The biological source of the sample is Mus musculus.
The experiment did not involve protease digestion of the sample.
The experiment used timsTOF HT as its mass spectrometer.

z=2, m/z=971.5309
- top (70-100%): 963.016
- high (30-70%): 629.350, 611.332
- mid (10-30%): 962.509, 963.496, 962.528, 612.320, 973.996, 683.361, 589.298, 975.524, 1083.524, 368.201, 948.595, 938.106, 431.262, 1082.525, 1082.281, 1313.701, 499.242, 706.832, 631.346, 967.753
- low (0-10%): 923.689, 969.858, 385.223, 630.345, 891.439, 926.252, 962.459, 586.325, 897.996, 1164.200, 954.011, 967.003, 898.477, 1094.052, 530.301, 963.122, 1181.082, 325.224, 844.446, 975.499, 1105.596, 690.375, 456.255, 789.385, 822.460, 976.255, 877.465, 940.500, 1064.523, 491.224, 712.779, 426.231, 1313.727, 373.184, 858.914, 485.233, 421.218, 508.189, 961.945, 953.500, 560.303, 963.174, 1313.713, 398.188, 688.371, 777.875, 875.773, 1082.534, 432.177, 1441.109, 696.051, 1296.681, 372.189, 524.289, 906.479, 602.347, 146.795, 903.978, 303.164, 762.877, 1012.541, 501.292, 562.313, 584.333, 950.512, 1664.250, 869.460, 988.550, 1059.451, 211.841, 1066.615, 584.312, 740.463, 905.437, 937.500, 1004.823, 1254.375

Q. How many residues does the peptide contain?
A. 17 residues in total.

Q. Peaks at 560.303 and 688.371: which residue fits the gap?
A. The two peaks differ by 128.068; this matches glutamine (Q), residue mass 128.059.

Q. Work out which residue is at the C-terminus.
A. It is leucine or isoleucine (L/I).

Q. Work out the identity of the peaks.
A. 303.164: y3+ | 372.189: int. EKN | 385.223: b3+ | 431.262: y4+ | 499.242: b4-NH3+ | 560.303: y5+ | 611.332: b5-H2O+ | 612.320: b5-NH3+ | 629.350: b5+ | 683.361: b12-NH3++ | 688.371: y6+ | 822.460: b7-NH3+ | 877.465: b15++ | 898.477: y16-H2O++ | 950.512: b8-NH3+ | 962.528: prec-H2O++ | 963.016: prec-NH3++ | 975.499: y9+ | 1066.615: b9+ | 1296.681: y12-NH3+ | 1313.701: y12+

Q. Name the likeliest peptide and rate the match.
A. QKQMIPLQVSTQEKNGL (99%)